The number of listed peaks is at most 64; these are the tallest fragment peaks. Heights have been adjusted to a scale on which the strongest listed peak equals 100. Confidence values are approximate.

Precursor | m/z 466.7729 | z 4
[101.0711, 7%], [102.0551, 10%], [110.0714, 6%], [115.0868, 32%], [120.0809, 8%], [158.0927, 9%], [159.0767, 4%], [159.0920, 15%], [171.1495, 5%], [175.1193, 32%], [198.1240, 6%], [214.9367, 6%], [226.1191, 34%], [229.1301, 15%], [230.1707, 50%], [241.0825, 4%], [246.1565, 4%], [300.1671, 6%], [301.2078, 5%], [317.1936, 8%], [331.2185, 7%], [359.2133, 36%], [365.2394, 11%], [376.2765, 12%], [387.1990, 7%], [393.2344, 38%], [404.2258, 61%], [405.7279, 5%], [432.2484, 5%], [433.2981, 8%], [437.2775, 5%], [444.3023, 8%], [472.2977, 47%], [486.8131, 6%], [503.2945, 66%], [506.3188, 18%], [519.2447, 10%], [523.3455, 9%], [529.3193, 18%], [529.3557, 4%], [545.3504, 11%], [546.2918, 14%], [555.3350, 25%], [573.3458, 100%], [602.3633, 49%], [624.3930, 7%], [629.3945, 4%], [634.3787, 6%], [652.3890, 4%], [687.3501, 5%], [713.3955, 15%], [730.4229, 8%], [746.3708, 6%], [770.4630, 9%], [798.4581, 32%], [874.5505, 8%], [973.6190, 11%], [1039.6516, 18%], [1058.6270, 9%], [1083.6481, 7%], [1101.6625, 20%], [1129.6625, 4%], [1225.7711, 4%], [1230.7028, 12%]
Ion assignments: 376.2765 [y1], 437.2775 [y5^2+], 486.8131 [y6^2+], 1101.6625 [y7], 1230.7028 [y8], 393.2344 [b1], 506.3188 [b2], 634.3787 [b3], 629.3945 [y3-17], 1083.6481 [y7-18], 365.2394 [a1], 101.0711 [imm(Q)], 102.0551 [imm(E)], 230.1707 [tag ion]
Candidate: [+229.1629]-YLQEEVNINRK[+229.1629]
Confidence: 90%
Next best: nothing close
PTMs: a TMT 6/10/11-plex tag on the N-terminus and a TMT 6/10/11-plex tag on K11
Calculated monoisotopic mass: 1863.0620 Da
Precursor mass error: +0.3 ppm
Matched intensity: 20%
Bonds covered: 7 of 10
Source protein: Septin-9 (SEPTIN9, Q9UHD8)
Position in protein: 390-400
Neutral mass: 1863.062 Da

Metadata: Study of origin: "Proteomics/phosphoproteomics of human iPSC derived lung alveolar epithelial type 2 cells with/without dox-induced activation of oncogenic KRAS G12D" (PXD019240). The sample was prepared from Homo sapiens. Conditions of this sample: strain: iPSC line with NKX2-1 GFP and SFTPC tdTomato reporters; material: iPSC-derived alveolar epithelial type 2 cells; genotype: doxycycline-inducible KRAS G12D in AAVS1; extract: whole proteome; tmt mix: doxycycline vs vehicle. Cleavage enzyme: trypsin. Note that the instrument was Q Exactive HF-X. These are deconvoluted peaks, so an ion of higher charge, the precursor included, can appear at its 1+ m/z.